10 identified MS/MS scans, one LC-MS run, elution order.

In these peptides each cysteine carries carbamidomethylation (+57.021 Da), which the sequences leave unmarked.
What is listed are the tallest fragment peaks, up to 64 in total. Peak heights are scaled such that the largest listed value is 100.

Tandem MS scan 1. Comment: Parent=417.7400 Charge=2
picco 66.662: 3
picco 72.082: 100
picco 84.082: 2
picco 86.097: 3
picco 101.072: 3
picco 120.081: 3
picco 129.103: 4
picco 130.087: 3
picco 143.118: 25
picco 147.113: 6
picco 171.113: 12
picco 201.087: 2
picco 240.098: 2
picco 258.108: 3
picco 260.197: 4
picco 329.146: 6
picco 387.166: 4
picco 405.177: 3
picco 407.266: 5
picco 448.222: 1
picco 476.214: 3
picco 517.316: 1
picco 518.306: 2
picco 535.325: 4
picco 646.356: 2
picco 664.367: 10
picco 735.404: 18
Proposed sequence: VAEQFLK 99%
Calculated mass: 833.4647 Da; Backbone bonds with an ion: 6 of 6; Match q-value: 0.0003; Observed mass: 833.465 Da
Assigned peaks:
- 147.11: y1
- 260.20: y2
- 407.27: y3
- 535.33: y4
- 664.37: y5
- 735.40: y6
- 171.11: b2
- 129.10: y1-H2O
- 130.09: y1-NH3
- 517.32: y4-H2O
- 646.36: y5-H2O
- 143.12: a2
- 201.09: AE internal
- 240.10: EQ-H2O internal
- 258.11: EQ internal
- 329.15: AEQ internal
- 387.17: EQF-H2O internal
- 405.18: EQF internal
- 476.21: AEQF internal
- 72.08: imm V
- 84.08: imm K-NH3
- 86.10: imm L/I
- 101.07: imm Q
- 120.08: imm F

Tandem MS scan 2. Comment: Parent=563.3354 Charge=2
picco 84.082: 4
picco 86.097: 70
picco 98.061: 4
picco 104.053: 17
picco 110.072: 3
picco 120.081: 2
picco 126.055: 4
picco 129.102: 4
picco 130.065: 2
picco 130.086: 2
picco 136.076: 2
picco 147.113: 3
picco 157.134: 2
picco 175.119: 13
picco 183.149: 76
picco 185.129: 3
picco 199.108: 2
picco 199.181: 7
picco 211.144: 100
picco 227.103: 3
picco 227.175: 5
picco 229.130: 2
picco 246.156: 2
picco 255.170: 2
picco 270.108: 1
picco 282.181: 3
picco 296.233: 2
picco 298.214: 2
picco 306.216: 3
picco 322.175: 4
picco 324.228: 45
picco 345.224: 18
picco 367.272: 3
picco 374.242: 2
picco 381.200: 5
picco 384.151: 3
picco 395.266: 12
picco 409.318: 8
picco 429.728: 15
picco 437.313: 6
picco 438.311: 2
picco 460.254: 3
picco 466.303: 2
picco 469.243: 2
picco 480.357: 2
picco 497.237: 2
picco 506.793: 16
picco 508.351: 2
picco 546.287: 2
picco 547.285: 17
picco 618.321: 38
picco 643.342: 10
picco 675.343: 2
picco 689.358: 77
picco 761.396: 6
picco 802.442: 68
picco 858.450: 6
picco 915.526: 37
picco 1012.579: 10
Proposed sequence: LPLLAASDVAR 99%
Calculated mass: 1124.6554 Da; Backbone bonds with an ion: 10 of 10; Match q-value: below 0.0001; Observed mass: 1124.656 Da
Assigned peaks:
- 175.12: y1
- 246.16: y2
- 345.22: y3
- 460.25: y4
- 547.29: y5
- 618.32: y6
- 689.36: y7
- 802.44: y8
- 915.53: y9
- 1012.58: y10
- 506.79: y10++
- 211.14: b2
- 324.23: b3
- 437.31: b4
- 508.35: b5
- 229.13: y2-NH3
- 306.22: b3-H2O
- 183.15: a2
- 296.23: a3
- 409.32: a4
- 480.36: a5
- 157.13: LA-CO internal
- 185.13: LA internal
- 199.18: LL-CO internal
- 227.18: LL internal
- 298.21: LLA internal
- 395.27: PLLA internal
- 466.30: PLLAA internal
- 86.10: imm L/I

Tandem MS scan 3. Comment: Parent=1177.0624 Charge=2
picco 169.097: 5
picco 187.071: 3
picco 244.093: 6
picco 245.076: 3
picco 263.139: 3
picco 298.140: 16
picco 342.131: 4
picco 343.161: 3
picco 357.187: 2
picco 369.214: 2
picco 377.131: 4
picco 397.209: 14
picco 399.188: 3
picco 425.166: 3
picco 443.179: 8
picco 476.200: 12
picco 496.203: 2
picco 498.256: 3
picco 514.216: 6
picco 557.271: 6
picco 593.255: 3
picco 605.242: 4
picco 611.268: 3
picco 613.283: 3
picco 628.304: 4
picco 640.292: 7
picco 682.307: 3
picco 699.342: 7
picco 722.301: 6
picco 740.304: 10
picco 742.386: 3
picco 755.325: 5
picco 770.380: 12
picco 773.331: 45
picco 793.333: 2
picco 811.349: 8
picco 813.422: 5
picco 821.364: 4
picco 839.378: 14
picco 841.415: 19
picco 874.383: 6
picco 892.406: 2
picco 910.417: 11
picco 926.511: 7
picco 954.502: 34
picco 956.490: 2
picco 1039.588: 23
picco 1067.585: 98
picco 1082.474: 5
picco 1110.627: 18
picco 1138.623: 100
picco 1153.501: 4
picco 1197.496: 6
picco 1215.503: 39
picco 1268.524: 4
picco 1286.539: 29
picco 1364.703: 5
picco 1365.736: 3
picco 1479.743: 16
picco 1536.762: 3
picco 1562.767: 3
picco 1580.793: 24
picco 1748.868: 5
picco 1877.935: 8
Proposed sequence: RAEAEAAAALIAPEDTPAEVGGED 99%
Calculated mass: 2352.1081 Da; Backbone bonds with an ion: 14 of 23; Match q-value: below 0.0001; Observed mass: 2352.110 Da
Assigned peaks:
- 377.13: y4
- 476.20: y5
- 605.24: y6
- 773.33: y8
- 874.38: y9
- 1215.50: y12
- 1286.54: y13
- 357.19: b3
- 557.27: b5
- 628.30: b6
- 699.34: b7
- 770.38: b8
- 841.42: b9
- 954.50: b10
- 1067.59: b11
- 1138.62: b12
- 1479.74: b15
- 1580.79: b16
- 1748.87: b18
- 1877.94: b19
- 245.08: y2-H2O
- 755.33: y8-H2O
- 1197.50: y12-H2O
- 1268.52: y13-H2O
- 742.39: a8
- 813.42: a9
- 926.51: a10
- 1039.59: a11
- 1110.63: a12
- 169.10: AP internal
- 187.07: GE internal
- 244.09: GGE internal
- 298.14: APE internal
- 342.13: PED internal
- 343.16: AEAA internal
- 397.21: PAEV internal
- 399.19: TPAE internal
- 443.18: PEDT internal
- 611.27: PEDTPA internal

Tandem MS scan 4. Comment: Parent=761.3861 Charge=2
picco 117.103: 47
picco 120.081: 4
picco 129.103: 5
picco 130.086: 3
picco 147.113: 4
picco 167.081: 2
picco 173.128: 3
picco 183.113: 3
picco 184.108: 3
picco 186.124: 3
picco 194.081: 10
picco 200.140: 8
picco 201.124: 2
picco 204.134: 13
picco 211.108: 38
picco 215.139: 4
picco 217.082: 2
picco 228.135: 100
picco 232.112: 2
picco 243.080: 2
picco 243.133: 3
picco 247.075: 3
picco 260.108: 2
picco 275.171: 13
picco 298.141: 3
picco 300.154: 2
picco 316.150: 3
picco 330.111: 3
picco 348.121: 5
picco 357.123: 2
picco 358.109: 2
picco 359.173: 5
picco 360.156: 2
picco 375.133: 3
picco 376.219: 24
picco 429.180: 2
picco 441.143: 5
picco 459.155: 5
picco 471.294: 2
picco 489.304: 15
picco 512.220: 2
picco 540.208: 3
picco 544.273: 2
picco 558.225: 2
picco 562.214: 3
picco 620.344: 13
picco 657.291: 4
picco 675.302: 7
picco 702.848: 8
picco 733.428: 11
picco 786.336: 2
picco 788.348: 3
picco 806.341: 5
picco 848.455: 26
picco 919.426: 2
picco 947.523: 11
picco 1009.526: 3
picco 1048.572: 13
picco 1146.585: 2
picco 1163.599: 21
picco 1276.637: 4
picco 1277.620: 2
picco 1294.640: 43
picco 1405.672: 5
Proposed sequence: VQMDTVDLMLTAGK 99%
Calculated mass: 1520.7579 Da; Backbone bonds with an ion: 12 of 13; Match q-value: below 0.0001; Observed mass: 1520.758 Da
Assigned peaks:
- 147.11: y1
- 204.13: y2
- 275.17: y3
- 376.22: y4
- 489.30: y5
- 620.34: y6
- 733.43: y7
- 848.46: y8
- 947.52: y9
- 1048.57: y10
- 1163.60: y11
- 1294.64: y12
- 228.14: b2
- 359.17: b3
- 129.10: y1-H2O
- 130.09: y1-NH3
- 186.12: y2-H2O
- 471.29: y5-H2O
- 1276.64: y12-H2O
- 1277.62: y12-NH3
- 1405.67: y13-NH3
- 702.85: y13-H2O++
- 211.11: b2-NH3
- 558.23: b5-NH3
- 657.29: b6-NH3
- 200.14: a2
- 173.13: TV-CO internal
- 183.11: TV-H2O internal
- 201.12: TV internal
- 215.14: LT internal
- 217.08: DT internal
- 232.11: QM-CO internal
- 247.08: MD internal
- 260.11: QM internal
- 298.14: DTV-H2O internal
- 316.15: DTV internal
- 330.11: MDT-H2O internal
- 348.12: MDT internal
- 360.16: DLM internal
- 375.13: QMD internal

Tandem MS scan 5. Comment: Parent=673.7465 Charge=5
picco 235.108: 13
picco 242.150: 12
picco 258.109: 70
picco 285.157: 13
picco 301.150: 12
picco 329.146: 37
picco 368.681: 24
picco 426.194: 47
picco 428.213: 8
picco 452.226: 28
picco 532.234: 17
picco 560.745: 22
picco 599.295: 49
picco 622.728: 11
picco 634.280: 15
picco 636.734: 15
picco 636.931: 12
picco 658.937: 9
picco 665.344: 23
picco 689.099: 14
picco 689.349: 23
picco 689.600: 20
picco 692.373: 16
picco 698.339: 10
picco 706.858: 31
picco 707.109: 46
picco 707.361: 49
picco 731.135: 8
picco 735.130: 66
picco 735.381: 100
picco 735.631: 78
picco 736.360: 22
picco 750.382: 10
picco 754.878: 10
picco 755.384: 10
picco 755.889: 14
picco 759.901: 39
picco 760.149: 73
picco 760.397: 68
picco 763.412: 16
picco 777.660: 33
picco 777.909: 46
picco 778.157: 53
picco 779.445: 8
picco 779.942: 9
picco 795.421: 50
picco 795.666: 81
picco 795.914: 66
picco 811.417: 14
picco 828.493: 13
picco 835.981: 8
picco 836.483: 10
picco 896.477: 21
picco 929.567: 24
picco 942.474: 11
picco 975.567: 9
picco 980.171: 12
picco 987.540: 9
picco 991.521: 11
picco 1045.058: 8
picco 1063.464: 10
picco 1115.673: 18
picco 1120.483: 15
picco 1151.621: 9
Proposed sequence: GEAAVLAHRPDAMILRPSVIFGPDDHFYNR 90%
Calculated mass: 3363.6935 Da; Backbone bonds with an ion: 10 of 29; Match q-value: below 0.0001; Observed mass: 3363.696 Da
Assigned peaks:
- 452.23: y3
- 599.30: y4
- 736.36: y5
- 368.68: y5++
- 426.19: y6++
- 1063.46: y8
- 532.23: y8++
- 1120.48: y9
- 560.75: y9++
- 634.28: y10++
- 258.11: b3
- 329.15: b4
- 428.21: b5
- 1151.62: b22++
- 301.15: a4
- 242.15: AAV internal

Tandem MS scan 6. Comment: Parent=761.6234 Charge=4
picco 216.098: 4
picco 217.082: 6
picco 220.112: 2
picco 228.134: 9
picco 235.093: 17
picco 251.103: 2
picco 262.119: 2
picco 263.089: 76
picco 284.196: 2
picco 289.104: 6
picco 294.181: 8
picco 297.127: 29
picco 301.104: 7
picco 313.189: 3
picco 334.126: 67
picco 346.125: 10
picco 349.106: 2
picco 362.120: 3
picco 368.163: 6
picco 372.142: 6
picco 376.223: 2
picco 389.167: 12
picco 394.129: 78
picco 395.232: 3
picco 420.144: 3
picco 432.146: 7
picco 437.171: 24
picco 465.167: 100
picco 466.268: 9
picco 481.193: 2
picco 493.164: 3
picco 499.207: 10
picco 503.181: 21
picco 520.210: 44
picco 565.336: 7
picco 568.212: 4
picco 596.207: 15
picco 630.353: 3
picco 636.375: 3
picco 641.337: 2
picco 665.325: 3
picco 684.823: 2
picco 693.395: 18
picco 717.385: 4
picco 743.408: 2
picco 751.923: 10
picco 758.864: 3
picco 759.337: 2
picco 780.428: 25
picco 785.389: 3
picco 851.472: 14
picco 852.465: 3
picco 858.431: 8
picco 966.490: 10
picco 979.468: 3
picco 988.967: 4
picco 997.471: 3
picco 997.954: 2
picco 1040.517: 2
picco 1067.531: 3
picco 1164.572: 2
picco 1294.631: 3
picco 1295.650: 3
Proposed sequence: TVSEELDKHLFGPDFFNTDASGAVATFK 90%
Calculated mass: 3042.4611 Da; Backbone bonds with an ion: 11 of 27; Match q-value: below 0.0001; Observed mass: 3042.464 Da
Assigned peaks:
- 294.18: y2
- 395.23: y3
- 466.27: y4
- 565.34: y5
- 636.38: y6
- 693.40: y7
- 780.43: y8
- 851.47: y9
- 966.49: y10
- 1067.53: y11
- 858.43: b15++
- 988.97: b17++
- 1164.57: y12-NH3
- 641.34: b11-H2O++

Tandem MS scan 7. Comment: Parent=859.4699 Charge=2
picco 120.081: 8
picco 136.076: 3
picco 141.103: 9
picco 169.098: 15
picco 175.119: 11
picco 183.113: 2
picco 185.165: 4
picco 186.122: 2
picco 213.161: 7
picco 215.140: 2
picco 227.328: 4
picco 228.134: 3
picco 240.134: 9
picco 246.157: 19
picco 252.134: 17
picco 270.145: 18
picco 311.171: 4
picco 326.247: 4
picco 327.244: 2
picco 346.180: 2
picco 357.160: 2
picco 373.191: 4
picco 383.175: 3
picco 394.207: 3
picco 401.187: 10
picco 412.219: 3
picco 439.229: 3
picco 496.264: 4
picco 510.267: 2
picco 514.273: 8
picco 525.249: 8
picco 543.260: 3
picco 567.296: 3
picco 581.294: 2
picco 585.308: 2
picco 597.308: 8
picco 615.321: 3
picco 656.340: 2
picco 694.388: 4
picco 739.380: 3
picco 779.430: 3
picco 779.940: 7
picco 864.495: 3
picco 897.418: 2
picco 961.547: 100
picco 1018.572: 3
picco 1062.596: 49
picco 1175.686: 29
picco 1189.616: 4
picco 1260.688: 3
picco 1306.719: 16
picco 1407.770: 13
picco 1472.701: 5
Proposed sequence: AAPATMLTPGILAAYTR 99%
Calculated mass: 1716.9233 Da; Backbone bonds with an ion: 11 of 16; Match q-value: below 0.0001; Observed mass: 1716.925 Da
Assigned peaks:
- 175.12: y1
- 439.23: y3
- 510.27: y4
- 694.39: y6
- 864.50: y8
- 961.55: y9
- 1062.60: y10
- 1175.69: y11
- 1306.72: y12
- 1407.77: y13
- 240.13: b3
- 311.17: b4
- 412.22: b5
- 543.26: b6
- 656.34: b7
- 779.43: y15-H2O++
- 394.21: b5-H2O
- 525.25: b6-H2O
- 739.38: b8-H2O
- 141.10: AP-CO internal
- 169.10: AP internal
- 215.14: LT internal
- 252.13: PAT-H2O internal
- 270.15: PAT internal
- 346.18: TML internal
- 401.19: PATM internal
- 514.27: PATML internal
- 615.32: PATMLT internal
- 136.08: imm Y

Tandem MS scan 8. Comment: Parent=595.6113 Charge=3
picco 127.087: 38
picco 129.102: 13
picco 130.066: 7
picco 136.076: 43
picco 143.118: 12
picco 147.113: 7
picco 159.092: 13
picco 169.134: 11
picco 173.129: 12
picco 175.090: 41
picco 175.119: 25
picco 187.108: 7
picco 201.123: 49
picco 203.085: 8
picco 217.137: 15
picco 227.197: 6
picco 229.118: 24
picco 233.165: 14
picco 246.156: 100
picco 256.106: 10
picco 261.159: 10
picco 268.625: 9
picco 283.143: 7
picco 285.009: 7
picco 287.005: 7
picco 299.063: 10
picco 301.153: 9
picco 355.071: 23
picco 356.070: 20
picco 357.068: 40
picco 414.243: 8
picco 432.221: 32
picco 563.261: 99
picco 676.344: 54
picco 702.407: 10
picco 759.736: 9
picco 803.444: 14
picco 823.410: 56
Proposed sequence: AMDDSIETVFLMADAR 90%
Calculated mass: 1783.8121 Da; Backbone bonds with an ion: 7 of 15; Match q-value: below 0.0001; Observed mass: 1783.812 Da
Assigned peaks:
- 175.12: y1
- 246.16: y2
- 432.22: y4
- 563.26: y5
- 676.34: y6
- 823.41: y7
- 203.09: b2
- 175.09: a2
- 173.13: SI-CO internal
- 201.12: SI internal
- 233.17: FL-CO internal
- 261.16: FL internal

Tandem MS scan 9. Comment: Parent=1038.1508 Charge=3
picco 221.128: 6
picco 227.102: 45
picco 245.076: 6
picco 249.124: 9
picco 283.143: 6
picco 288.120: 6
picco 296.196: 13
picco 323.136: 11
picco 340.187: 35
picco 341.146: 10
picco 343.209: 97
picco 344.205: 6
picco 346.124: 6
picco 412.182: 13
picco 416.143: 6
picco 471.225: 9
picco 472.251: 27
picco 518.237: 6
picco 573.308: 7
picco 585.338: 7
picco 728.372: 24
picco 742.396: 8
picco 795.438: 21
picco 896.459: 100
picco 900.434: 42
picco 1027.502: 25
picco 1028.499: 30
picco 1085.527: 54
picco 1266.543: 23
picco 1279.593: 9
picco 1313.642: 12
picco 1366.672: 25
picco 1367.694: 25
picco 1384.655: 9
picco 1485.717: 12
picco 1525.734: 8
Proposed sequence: WLQTEYGCEVITFTADLGQGEELEPAR 90%
Calculated mass: 3111.4495 Da; Backbone bonds with an ion: 10 of 26; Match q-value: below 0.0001; Observed mass: 3111.431 Da
Assigned peaks:
- 343.21: y3
- 472.25: y4
- 585.34: y5
- 900.43: y8
- 1028.50: y9
- 1085.53: y10
- 1313.64: y12
- 1384.66: y13
- 1485.72: y14
- 1266.54: b10
- 1366.67: y13-H2O
- 221.13: TF-CO internal
- 227.10: EP internal
- 249.12: TF internal
- 288.12: TAD internal
- 340.19: LEP internal

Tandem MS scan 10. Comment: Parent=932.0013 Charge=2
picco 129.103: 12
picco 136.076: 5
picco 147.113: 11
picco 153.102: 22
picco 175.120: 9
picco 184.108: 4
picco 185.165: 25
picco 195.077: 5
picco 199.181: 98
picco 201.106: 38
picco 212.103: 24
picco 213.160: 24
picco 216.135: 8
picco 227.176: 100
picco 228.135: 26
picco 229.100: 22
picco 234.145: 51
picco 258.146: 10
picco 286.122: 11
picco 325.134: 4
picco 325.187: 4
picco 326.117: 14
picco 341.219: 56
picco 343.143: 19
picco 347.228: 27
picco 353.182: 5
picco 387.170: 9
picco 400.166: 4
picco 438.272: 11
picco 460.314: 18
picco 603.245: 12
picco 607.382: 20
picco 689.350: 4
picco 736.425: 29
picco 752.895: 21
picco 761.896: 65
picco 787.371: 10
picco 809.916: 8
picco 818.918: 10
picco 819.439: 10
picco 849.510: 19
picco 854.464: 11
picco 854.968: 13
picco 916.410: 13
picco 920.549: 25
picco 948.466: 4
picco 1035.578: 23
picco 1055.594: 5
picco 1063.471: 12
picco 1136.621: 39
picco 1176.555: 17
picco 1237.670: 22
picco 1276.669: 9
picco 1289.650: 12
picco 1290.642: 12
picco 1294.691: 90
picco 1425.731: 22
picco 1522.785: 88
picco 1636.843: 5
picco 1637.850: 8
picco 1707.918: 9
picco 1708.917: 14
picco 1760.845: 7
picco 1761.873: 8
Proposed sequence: ILNPMGTTDAIEFLISK 99%
Calculated mass: 1861.9859 Da; Backbone bonds with an ion: 15 of 16; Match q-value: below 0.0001; Observed mass: 1861.988 Da
Assigned peaks:
- 147.11: y1
- 234.15: y2
- 347.23: y3
- 460.31: y4
- 607.38: y5
- 736.43: y6
- 849.51: y7
- 920.55: y8
- 1035.58: y9
- 1136.62: y10
- 1237.67: y11
- 1294.69: y12
- 1425.73: y13
- 1522.79: y14
- 761.90: y14++
- 818.92: y15++
- 227.18: b2
- 341.22: b3
- 438.27: b4
- 129.10: y1-H2O
- 216.14: y2-H2O
- 1276.67: y12-H2O
- 752.90: y14-H2O++
- 809.92: y15-H2O++
- 199.18: a2
- 184.11: NP-CO internal
- 201.11: PM-CO internal
- 212.10: NP internal
- 228.14: LN internal
- 229.10: PM internal
- 286.12: PMG internal
- 325.19: LNP internal
- 343.14: NPM internal
- 387.17: PMGT internal
- 400.17: NPMG internal
- 603.25: PMGTTD internal

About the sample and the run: The biological material was derived from Paracoccus denitrificans PD1222. The study asks how marine Proteobacteria assimilate glyoxylate derived from glycolate, and proposes the β-hydroxyaspartate cycle. The proteome of Paracoccus denitrificans grown on glycolate was compared with growth on succinate, with four replicate cultures per carbon source. Recorded for this sample: strain: PD1222; material: cells; time: mid-exponential phase; extract: SDS lysate, tryptic peptides (SP3). The peptides result from digestion with trypsin. Tandem mass spectra were obtained on Q Exactive.